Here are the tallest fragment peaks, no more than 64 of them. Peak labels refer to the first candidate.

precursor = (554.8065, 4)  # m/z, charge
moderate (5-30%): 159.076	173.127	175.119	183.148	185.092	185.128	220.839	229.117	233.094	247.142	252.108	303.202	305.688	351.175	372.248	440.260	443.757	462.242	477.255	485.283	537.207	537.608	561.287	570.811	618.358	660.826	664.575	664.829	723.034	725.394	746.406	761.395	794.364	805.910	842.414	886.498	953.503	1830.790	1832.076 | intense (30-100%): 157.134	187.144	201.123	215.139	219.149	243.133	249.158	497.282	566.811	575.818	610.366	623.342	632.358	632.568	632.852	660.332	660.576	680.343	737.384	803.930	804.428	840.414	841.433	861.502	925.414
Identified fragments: y3 +GVK at 303.20; y4 +H at 440.26; y5 +G at 497.28; y6 +I at 610.37; y6^2+ at 305.69; y7 +D at 725.39; y8 +D at 840.41; y9 +L at 953.50; y9^2+ at 477.26; b7 at 886.50; b7^2+ at 443.76; b9^2+ +YT at 575.82; b10^2+ +I at 632.36; b12^2+ +LD at 746.41; b13^2+ +D at 803.93; b9-H2O^2+ at 566.81; b10-H2O^2+ at 623.34; a2 at 249.16; internal-GHG at 252.11; internal-GHGV at 351.18; b13^2+ 13C at 804.43
Candidates:
1) YIRKPIDYTILDDIGHGVK (secure)
Theoretical neutral mass: 2215.2001 Da | Precursor error: -1.4 ppm | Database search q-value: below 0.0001 | Protein match: Abl interactor 2 (ABI2, Q9NYB9) | Location: 136-154 | Observed mass: 2215.197 Da | Order not fixed by the main ion series: Y1-D7, Y8-T9, G17-K19

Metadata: Organism(s): Homo sapiens. Recorded for this sample: strain: HEK293; material: cell lysate; extract: GFP-Trap affinity pull-down. Proteins were proteolysed with trypsin. Recorded with HCD fragmentation (instrument: Q Exactive HF-X).